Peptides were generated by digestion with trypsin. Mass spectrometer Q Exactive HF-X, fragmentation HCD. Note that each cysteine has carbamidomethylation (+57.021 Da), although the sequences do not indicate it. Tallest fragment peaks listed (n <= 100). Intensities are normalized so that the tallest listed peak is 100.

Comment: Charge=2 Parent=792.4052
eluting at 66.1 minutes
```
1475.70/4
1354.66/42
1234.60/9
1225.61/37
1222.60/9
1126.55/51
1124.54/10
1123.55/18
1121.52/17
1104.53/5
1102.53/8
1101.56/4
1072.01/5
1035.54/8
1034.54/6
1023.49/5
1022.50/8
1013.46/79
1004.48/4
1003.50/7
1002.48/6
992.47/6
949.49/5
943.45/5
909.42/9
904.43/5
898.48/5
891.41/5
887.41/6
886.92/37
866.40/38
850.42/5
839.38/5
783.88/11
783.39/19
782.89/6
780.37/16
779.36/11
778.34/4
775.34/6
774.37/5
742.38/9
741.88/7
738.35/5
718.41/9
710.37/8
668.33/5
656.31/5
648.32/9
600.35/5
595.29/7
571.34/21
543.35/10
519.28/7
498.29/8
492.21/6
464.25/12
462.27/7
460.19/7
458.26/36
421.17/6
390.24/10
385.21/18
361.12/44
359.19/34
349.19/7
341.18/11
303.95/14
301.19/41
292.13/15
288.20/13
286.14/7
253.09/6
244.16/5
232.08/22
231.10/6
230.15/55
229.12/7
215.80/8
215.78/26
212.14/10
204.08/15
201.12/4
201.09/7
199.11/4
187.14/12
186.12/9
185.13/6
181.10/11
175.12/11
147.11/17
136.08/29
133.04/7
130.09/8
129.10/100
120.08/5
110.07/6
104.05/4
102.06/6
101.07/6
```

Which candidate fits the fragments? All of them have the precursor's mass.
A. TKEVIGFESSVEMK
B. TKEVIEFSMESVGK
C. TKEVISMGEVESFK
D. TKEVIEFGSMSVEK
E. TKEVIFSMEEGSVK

Answer: E

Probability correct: 0.99
Peak labels:
y1	147.11
y4	390.24
y5	519.28
y6	648.32
y7	779.36
y8	866.40
y9	1013.46
y10	1126.55
y11	1225.61
y12	1354.66
y13(2+)	741.88
b2	230.15
b3	359.19
b4	458.26
b5	571.34
b6	718.41
y1-18	129.10
y1-17	130.09
b2-18	212.14
b3-18	341.18
a5	543.35
p-18(2+)	783.39
p-17(2+)	783.88
imm. E	102.06
imm. M	104.05
imm. F	120.08
y13(2+) M+1	742.38